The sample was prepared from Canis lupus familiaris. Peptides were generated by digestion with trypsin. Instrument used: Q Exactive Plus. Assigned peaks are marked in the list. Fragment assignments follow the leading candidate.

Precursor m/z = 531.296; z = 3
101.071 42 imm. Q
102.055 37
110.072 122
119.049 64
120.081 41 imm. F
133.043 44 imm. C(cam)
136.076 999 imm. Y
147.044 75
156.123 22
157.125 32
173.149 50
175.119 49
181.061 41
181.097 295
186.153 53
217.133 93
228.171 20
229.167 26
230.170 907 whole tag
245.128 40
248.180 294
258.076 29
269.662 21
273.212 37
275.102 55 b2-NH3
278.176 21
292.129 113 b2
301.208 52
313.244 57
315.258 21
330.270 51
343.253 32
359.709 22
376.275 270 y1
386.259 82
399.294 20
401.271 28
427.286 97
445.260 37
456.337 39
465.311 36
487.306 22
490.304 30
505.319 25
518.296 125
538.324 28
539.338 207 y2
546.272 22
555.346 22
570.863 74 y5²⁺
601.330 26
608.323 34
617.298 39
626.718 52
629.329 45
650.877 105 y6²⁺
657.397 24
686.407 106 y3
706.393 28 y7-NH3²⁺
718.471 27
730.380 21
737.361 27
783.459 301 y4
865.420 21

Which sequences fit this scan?
* YQC[Carbamidomethyl]K[TMT6plex]PFYK[TMT6plex], 0.99

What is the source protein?
Haptoglobin (HP, P19006), residues 32 to 39 (other genes whose proteins hold it: 2).

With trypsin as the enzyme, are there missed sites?
None present.